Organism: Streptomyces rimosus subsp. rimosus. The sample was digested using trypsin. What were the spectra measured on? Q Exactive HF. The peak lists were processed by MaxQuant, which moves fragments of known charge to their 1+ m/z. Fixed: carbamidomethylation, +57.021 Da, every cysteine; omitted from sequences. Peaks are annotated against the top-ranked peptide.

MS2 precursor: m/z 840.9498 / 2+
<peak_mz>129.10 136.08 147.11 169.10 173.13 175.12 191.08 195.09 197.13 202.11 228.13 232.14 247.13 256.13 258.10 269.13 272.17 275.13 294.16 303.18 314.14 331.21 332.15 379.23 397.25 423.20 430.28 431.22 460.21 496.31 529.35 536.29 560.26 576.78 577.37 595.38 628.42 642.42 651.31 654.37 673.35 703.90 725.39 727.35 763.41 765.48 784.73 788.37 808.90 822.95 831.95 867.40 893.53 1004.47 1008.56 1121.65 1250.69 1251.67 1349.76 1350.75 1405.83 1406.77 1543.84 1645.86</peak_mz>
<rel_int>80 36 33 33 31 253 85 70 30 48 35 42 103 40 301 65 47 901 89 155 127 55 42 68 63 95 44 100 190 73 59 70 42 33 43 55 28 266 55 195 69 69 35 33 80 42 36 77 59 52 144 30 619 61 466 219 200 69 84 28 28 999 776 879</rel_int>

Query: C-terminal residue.
The residue is arginine (R).

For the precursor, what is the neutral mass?
A neutral mass of 1679.885 Da follows from (m/z − 1.00728) × 2.

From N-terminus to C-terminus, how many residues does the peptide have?
16 amino acid residues.

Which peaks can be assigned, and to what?
175.12 y1 +R, 232.14 y2 +G, 331.21 y3 +V, 430.28 y4 +V, 529.35 y5 +V, 628.42 y6 +V, 765.48 y7 +H, 893.53 y9 +GA, 1008.56 y10 +N[Deamidated], 1121.65 y11 +I, 1250.69 y12 +E, 1349.76 y13 +V, 1406.77 y14 +G, 703.90 y14++, 1543.84 y15 +H, 275.13 b2 +HH, 332.15 b3 +G, 431.22 b4 +V, 560.26 b5 +E, 673.35 b6 +I, 788.37 b7 +N[Deamidated], 423.20 b8++ +G, 576.78 b11++ +AHV, 725.39 b14++ +VVV, 763.41 y15-H2O++, 314.14 b3-H2O, 247.13 a2, 831.95 precursor-H2O++, 195.09 int. HG, 294.16 int. HGV

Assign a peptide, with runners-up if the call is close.
HHGVEIN[Deamidated]GAHVVVVGR
Reliability: 99%

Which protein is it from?
Bifunctional protein FolD (folD, A0ABY3YZT5), residues 151 to 166.

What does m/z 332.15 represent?
m/z 332.15, ion b3, the first 3 residues (HHG), charge 1+.

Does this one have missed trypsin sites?
Missed cleavages: none.